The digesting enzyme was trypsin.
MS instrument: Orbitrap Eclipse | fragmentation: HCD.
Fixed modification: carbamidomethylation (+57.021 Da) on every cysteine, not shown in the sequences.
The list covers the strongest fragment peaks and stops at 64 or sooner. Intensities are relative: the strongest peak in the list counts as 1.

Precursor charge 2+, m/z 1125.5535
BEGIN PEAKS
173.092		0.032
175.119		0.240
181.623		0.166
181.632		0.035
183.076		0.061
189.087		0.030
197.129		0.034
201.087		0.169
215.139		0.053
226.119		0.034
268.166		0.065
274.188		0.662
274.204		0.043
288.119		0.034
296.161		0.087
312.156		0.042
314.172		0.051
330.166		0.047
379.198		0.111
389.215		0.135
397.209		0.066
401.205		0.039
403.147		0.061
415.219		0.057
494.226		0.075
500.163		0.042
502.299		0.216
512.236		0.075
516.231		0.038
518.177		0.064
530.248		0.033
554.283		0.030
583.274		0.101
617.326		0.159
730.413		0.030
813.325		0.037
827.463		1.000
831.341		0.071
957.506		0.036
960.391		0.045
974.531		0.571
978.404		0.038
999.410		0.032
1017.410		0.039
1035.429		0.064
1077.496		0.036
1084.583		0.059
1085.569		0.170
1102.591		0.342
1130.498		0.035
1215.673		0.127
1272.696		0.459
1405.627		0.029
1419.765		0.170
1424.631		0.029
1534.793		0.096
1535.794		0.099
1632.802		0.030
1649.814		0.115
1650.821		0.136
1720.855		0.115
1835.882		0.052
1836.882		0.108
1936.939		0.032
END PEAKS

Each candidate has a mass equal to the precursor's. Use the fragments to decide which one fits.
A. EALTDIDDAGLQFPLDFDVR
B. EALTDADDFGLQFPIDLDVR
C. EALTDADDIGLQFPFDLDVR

B, which is EALTDADDFGLQFPIDLDVR.

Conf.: confident, 99%
Peak assignments:
| m/z | ion |
|---|---|
| 173.092 | a2 |
| 175.119 | y1 |
| 183.076 | b2-18 |
| 197.129 | int(LT-18) |
| 201.087 | b2 |
| 215.139 | int(LT) |
| 274.188 | y2 |
| 288.119 | int(TDA) |
| 296.161 | b3-18 |
| 312.156 | int(LTD-18) |
| 314.172 | b3 |
| 330.166 | int(LTD) |
| 389.215 | y3 |
| 397.209 | b4-18 |
| 401.205 | int(ALTD) |
| 403.147 | int(TDAD) |
| 415.219 | b4 |
| 502.299 | y4 |
| 512.236 | b5-18 |
| 530.248 | b5 |
| 554.283 | int(PIDLD) |
| 583.274 | b6-18 |
| 617.326 | y5 |
| 730.413 | y6 |
| 813.325 | b8-18 |
| 827.463 | y7 |
| 831.341 | b8 |
| 957.506 | y8-17 |
| 960.391 | b9-18 |
| 974.531 | y8 |
| 978.404 | b9 |
| 1017.410 | b10-18 |
| 1035.429 | b10 |
| 1084.583 | y9-18 |
| 1085.569 | y9-17 |
| 1102.591 | y9 |
| 1130.498 | b11-18 |
| 1215.673 | y10 |
| 1272.696 | y11 |
| 1405.627 | b13-18 |
| 1419.765 | y12 |
| 1534.793 | y13 |
| 1535.794 | y13 iso1 |
| 1632.802 | y14-17 |
| 1649.814 | y14 |
| 1650.821 | y14 iso1 |
| 1720.855 | y15 |
| 1835.882 | y16 |
| 1836.882 | y16 iso1 |
| 1936.939 | y17 |